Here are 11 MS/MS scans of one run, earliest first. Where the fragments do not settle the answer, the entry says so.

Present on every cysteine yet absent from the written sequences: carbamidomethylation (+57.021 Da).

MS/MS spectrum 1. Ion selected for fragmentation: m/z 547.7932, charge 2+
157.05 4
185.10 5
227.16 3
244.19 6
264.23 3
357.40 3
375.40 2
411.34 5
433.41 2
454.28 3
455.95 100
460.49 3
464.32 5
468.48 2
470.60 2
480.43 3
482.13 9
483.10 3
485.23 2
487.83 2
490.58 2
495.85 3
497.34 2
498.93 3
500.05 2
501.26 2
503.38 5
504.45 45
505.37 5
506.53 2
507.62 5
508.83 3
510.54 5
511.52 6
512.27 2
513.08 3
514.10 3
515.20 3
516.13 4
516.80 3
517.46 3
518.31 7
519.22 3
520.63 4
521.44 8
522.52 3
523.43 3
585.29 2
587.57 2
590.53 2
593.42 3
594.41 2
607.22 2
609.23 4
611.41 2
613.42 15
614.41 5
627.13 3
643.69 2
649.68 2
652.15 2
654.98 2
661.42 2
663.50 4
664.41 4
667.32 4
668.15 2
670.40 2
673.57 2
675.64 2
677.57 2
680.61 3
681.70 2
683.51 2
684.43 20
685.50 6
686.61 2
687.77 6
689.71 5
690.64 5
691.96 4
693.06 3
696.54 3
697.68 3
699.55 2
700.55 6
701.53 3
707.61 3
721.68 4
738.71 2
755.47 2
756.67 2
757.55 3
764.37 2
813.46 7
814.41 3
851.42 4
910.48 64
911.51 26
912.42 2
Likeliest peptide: SPPEAGAQLPK
Confidence in the match: 99%
Next best: none
Calculated mass: 1093.5768 Da | Precursor mass error: -4.5 ppm | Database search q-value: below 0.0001 | Neutral mass: 1093.572 Da | Residues whose order the peaks leave open: G6-A7, Q8-L9, P10-K11
Fragment annotation:
y2: 244.19
y4: 485.23
y6: 613.42
y7: 684.43
y8: 813.46
y9: 910.48
y9 2+: 455.95
y10 2+: 504.45
b2: 185.10
b5: 482.13
b9: 851.42
y2-NH3: 227.16
b3-H2O: 264.23
b5 iso1: 483.10
y6 iso1: 614.41
y7 iso1: 685.50
y8 iso1: 814.41
y9 iso1: 911.51

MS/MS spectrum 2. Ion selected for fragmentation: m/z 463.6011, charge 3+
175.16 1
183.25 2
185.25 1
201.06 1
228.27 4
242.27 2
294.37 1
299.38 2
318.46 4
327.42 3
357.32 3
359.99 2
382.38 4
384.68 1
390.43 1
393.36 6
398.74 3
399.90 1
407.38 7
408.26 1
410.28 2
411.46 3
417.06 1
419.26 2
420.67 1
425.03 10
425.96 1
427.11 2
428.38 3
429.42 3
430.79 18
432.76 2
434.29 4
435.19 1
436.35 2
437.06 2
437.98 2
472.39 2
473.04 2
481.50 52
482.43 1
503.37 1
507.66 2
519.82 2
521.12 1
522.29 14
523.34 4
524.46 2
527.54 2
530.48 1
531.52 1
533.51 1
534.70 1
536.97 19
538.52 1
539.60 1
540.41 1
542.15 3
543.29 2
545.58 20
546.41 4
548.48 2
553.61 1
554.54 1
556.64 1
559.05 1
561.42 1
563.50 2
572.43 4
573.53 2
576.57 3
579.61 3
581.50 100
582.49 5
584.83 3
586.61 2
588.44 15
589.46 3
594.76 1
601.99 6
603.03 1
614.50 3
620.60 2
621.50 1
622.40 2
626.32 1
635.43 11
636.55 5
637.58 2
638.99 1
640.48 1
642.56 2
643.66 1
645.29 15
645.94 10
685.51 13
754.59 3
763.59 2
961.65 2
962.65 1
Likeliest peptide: VKAEPTKIEAFR
Confidence in the match: 99%
Next best: none
Calculated mass: 1387.7823 Da | Precursor mass error: -0.6 ppm | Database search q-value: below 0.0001 | Neutral mass: 1387.781 Da | Residues whose order the peaks leave open: P5-K7, A10-R12
Fragment annotation:
y3: 393.36
y4: 522.29
y5: 635.43
y8 2+: 481.50
y9 2+: 545.58
y10 2+: 581.50
y11 2+: 645.29
y11 3+: 430.79
b2: 228.27
b3: 299.38
b4: 428.38
b7: 754.59
b8 2+: 434.29
y9-H2O 2+: 536.97
y4 iso1: 523.34
y5 iso1: 636.55

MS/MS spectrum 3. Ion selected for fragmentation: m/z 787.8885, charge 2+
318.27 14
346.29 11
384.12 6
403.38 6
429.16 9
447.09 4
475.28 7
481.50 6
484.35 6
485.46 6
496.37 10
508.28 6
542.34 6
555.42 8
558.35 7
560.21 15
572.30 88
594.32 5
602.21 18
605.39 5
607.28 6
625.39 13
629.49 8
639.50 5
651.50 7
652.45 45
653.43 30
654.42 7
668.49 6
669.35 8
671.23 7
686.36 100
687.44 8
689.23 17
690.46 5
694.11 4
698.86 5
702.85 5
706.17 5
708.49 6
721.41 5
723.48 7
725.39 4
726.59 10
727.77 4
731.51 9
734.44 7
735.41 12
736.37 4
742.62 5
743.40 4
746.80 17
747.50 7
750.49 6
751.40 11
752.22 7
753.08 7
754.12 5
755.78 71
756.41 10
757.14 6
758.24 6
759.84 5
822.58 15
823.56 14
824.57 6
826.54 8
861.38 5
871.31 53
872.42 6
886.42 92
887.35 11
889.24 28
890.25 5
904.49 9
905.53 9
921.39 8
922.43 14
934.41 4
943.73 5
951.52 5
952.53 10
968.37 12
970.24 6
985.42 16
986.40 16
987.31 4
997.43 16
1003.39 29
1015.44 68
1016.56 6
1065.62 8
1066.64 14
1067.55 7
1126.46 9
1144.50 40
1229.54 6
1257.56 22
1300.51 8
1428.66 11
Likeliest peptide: LGM[Oxidation]LEETVNPEAQK
Confidence in the match: 99%
Next best: none
Calculated mass: 1573.7658 Da | Precursor mass error: -2.1 ppm | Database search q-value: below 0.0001 | Neutral mass: 1573.762 Da | Residues whose order the peaks leave open: T7-V8
Fragment annotation:
y3: 346.29
y4: 475.28
y5: 572.30
y6: 686.36
y8: 886.42
y9: 1015.44
y9 2+: 508.28
y10: 1144.50
y11: 1257.56
y11 2+: 629.49
y12 2+: 702.85
y13 2+: 731.51
b5: 560.21
b6: 689.23
b8: 889.24
b9: 1003.39
b11: 1229.54
b12: 1300.51
b13: 1428.66
y6-NH3: 669.35
y9-H2O: 997.43
y10-H2O: 1126.46
b5-H2O: 542.34
b6-H2O: 671.23
b8-H2O: 871.31
b9-H2O: 985.42
a8: 861.38
y6 iso1: 687.44
b8-H2O iso1: 872.42
y8 iso1: 887.35
b8 iso1: 890.25
y9 iso1: 1016.56

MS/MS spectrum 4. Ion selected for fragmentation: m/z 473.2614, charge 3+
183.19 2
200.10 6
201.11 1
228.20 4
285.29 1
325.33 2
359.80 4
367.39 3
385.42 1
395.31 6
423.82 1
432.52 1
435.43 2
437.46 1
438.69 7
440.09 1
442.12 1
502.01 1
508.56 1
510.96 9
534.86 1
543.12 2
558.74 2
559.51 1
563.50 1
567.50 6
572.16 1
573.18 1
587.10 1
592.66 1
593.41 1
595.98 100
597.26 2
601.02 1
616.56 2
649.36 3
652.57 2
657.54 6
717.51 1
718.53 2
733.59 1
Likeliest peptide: NLGIGKVSPFEEK
Confidence in the match: 99%
Next best: none
Calculated mass: 1416.7613 Da | Precursor mass error: +0.8 ppm | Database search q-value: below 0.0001 | Neutral mass: 1416.762 Da | Residues whose order the peaks leave open: G5-S8, P9-K13
Fragment annotation:
y5: 649.36
y9 2+: 510.96
y10 2+: 567.50
y11 2+: 595.98
y12 2+: 652.57
y12 3+: 435.43
b2: 228.20
y6-H2O 2+: 359.80
a2: 200.10

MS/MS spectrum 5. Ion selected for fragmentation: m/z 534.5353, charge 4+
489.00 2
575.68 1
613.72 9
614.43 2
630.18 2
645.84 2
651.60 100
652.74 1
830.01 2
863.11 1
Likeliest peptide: AILNYIATKYNLYGKDM[Oxidation]K
Confidence in the match: 60%
Next best: none
Neutral mass: 2134.112 Da
Fragment annotation:
y15 3+: 613.72

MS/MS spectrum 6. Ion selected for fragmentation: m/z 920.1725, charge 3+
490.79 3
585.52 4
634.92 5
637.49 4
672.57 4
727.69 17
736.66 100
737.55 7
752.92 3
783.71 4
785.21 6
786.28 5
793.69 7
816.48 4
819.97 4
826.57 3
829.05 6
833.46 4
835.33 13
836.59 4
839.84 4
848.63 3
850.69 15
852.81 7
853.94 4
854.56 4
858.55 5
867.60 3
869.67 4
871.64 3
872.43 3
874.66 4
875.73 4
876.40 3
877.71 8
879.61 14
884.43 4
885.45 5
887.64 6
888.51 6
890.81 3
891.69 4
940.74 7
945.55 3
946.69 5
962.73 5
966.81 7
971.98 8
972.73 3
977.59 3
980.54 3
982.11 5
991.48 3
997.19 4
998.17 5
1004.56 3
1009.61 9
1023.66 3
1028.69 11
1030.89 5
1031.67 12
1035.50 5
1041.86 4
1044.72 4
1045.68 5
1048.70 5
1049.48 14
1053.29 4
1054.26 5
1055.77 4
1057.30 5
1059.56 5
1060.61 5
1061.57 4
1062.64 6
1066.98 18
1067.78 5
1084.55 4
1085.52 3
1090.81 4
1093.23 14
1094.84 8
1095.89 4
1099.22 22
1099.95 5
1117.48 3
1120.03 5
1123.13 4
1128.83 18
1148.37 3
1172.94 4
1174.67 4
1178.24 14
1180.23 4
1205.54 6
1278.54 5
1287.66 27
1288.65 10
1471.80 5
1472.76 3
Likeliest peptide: ANAFVAELKDLDPARVNVPVIGGHAGK
Confidence in the match: 99%
Next best: none
Calculated mass: 2757.4926 Da | Precursor mass error: +1.1 ppm | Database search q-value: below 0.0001 | Neutral mass: 2757.496 Da | Residues whose order the peaks leave open: A1-F4, K9-D10, L11-D12, P13-V16, N17-V18, P19-K27
Fragment annotation:
y9: 835.33
y11: 1048.70
y15: 1471.80
y15 2+: 736.66
y17 2+: 850.69
y20 2+: 1028.69
y21 2+: 1093.23
y22 2+: 1128.83
y23 2+: 1178.24
b8: 816.48
b10: 1059.56
b12: 1287.66
y11-NH3 or a10: 1031.67
b12 iso1: 1288.65
y15 iso1: 1472.76

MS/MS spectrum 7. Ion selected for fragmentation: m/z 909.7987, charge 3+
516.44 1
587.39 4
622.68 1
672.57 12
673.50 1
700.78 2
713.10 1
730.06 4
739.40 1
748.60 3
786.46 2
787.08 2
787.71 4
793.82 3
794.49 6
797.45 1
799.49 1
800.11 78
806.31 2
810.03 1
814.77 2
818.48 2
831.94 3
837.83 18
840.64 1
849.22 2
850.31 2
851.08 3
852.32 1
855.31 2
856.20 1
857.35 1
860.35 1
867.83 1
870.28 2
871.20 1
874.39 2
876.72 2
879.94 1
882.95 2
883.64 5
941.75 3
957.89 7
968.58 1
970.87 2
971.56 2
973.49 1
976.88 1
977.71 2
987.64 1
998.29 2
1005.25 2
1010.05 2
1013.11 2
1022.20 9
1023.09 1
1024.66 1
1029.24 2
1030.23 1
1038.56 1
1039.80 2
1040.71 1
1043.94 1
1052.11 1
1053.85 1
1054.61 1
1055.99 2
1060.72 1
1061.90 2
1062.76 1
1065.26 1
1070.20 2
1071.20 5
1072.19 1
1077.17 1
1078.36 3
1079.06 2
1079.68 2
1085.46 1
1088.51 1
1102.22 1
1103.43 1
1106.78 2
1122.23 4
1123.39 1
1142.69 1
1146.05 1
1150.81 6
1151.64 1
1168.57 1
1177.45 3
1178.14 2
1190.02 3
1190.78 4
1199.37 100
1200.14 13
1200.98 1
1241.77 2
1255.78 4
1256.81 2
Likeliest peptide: GCLPGSLETLQLDVRDADSIAAAQAR
Confidence in the match: 99%
Next best: none
Calculated mass: 2726.3657 Da | Precursor mass error: +3.1 ppm | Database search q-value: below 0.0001 | Neutral mass: 2726.374 Da | Residues whose order the peaks leave open: G1-C2, S6-L7, E8-L12, V14-I20, A21-R26
Fragment annotation:
y6: 587.39
y13 2+: 672.57
y14 2+: 730.06
y19 2+: 1022.20
y21 2+: 1122.23
y22 2+: 1150.81
y23 2+: 1199.37
y23 3+: 800.11
y24 2+: 1255.78
y24 3+: 837.83
b20 2+: 1071.20

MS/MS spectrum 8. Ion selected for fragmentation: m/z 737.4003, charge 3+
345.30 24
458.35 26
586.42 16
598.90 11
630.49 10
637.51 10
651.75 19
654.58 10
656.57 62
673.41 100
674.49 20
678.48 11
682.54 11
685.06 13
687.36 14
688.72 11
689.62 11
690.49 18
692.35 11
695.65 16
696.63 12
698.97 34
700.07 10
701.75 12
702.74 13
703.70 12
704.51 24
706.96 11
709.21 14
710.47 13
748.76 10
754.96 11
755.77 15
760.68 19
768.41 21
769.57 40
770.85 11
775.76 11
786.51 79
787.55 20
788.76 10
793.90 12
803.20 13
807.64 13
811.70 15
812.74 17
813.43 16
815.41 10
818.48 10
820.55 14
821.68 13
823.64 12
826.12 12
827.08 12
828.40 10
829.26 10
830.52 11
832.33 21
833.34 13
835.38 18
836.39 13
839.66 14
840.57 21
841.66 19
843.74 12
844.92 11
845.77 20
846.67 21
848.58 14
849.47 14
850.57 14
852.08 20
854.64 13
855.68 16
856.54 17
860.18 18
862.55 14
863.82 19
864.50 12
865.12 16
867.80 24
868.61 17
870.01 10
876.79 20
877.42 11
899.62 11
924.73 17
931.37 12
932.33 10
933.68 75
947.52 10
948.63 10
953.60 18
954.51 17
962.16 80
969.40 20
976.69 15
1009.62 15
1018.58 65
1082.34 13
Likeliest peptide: FSIKSNYELNDILSQLGIR
Confidence in the match: 99%
Next best: none
Calculated mass: 2209.1743 Da | Precursor mass error: +2.2 ppm | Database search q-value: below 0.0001 | Neutral mass: 2209.179 Da | Residues whose order the peaks leave open: F1-E8, L9-N10
Fragment annotation:
y3: 345.30
y4: 458.35
y5: 586.42
y6: 673.41
y7: 786.51
y8: 899.62
b8: 969.40
b10 2+: 598.90
b11 2+: 656.57
b13 2+: 769.57
b16 2+: 933.68
b17 2+: 962.16
b18 2+: 1018.58
y6 iso1: 674.49
y7 iso1: 787.55

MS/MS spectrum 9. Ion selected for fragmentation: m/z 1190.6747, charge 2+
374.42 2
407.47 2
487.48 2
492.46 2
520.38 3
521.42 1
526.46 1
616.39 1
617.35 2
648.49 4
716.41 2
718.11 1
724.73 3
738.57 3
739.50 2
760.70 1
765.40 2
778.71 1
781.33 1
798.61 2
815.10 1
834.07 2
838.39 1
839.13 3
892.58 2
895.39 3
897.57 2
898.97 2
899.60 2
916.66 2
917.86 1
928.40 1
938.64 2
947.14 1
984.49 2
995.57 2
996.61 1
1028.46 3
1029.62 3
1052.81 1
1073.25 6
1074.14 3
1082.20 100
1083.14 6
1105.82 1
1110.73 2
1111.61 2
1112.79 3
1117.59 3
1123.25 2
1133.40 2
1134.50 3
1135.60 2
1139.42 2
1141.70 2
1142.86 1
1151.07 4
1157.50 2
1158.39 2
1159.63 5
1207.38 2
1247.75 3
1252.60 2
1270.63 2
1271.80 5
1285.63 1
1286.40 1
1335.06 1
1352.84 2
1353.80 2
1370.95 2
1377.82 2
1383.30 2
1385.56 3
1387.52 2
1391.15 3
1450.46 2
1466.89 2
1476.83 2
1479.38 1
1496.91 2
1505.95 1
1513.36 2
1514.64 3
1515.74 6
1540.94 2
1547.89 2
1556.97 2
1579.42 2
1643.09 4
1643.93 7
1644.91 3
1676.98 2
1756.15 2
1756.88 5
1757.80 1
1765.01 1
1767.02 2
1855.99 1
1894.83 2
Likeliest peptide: FAPPLVIKEDEILEAVEIINK
Confidence in the match: 99%
Next best: none
Calculated mass: 2379.3301 Da | Precursor mass error: +2.0 ppm | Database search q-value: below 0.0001 | Neutral mass: 2379.335 Da | Residues whose order the peaks leave open: F1-I7, D10-E11, L13-K21
Fragment annotation:
y9: 1028.46
y10: 1141.70
y12: 1385.56
y13: 1514.64
b7: 738.57
b9: 995.57
b12: 1352.84
b9 iso1: 996.61
y10 iso1: 1142.86
b12 iso1: 1353.80

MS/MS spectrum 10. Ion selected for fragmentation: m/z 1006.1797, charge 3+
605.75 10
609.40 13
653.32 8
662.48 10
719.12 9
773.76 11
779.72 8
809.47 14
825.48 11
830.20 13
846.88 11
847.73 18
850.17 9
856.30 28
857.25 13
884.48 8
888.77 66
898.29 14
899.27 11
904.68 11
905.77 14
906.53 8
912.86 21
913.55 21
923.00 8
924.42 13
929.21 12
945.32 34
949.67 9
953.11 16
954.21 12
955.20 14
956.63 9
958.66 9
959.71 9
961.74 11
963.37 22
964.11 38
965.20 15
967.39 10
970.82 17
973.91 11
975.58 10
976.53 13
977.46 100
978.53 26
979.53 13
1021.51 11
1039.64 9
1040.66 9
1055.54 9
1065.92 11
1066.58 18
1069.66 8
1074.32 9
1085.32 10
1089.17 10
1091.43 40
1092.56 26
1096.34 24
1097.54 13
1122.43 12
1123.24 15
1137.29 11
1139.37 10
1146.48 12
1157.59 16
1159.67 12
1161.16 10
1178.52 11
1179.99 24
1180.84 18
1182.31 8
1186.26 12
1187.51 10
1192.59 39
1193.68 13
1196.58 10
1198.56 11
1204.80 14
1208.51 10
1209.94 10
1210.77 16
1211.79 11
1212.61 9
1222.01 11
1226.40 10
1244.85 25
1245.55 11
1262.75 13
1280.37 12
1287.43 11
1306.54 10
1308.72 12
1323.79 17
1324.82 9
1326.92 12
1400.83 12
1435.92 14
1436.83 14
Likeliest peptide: LGRPTLSSEVGIIICDITNPASLDEM[Oxidation]AK
Confidence in the match: 99%
Next best: none
Calculated mass: 3015.5257 Da | Precursor mass error: -2.8 ppm | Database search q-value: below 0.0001 | Neutral mass: 3015.517 Da | Residues whose order the peaks leave open: L1-I12, C15-I17, P20-A21, S22-L23, D24-E25, M26-A27
Fragment annotation:
y7: 809.47
y9: 977.46
y10: 1091.43
y11: 1192.59
b12: 1210.77
b13: 1323.79
b14: 1436.83
b14 2+: 719.12
b23 2+: 1204.80
b25 2+: 1326.92
b27 2+: 1435.92
y9 iso1: 978.53
y10 iso1: 1092.56
b12 iso1: 1211.79
b13 iso1: 1324.82

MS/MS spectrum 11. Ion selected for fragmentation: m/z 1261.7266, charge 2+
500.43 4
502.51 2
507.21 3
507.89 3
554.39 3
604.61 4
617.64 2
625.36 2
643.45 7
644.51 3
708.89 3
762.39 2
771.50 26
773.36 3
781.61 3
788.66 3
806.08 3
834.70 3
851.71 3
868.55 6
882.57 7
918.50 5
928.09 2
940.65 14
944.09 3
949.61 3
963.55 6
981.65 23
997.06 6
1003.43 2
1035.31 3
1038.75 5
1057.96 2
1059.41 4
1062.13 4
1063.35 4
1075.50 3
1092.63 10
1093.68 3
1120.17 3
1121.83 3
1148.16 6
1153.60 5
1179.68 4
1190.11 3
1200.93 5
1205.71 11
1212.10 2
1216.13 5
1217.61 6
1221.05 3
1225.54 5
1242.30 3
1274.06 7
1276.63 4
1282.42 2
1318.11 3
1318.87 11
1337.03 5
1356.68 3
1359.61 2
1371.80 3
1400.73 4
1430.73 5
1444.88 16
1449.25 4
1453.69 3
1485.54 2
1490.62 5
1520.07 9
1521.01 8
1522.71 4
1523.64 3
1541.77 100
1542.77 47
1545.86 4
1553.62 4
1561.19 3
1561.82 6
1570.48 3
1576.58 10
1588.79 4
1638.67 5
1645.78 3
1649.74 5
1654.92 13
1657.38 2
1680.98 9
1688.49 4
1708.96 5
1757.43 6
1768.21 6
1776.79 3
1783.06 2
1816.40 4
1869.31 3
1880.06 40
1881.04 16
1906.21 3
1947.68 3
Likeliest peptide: GLLVFLPQLPPAALPTEFAWTIK
Confidence in the match: 90%
Next best: none
Calculated mass: 2521.4349 Da | Precursor mass error: +1.5 ppm | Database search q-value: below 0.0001 | Neutral mass: 2521.439 Da | Residues whose order the peaks leave open: G1-L3, V4-F5, P11-A12, P15-K23
Fragment annotation:
y9: 1092.63
y10: 1205.71
y11: 1276.63
y13: 1444.88
y14: 1541.77
y14 2+: 771.50
y15: 1654.92
y16: 1783.06
y17: 1880.06
y17 2+: 940.65
y18 2+: 997.06
y20 2+: 1120.17
b6: 643.45
b8: 868.55
b9: 981.65
b6-H2O: 625.36
b9-H2O: 963.55
b6 iso1: 644.51
y9 iso1: 1093.68
y14 iso1: 1542.77
y17 iso1: 1881.04

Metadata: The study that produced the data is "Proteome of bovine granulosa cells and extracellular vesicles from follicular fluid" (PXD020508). The biological source of the sample is Bos taurus. Sample conditions: material: granulosa cells; setting: small antral follicles 3-6 mm; extract: SDS-PAGE 10 bands, in-gel trypsin digest. The digest was prepared with trypsin. Tandem mass spectra were obtained on LTQ Orbitrap Velos. Expect fragment mass errors of up to 0.5 m/z.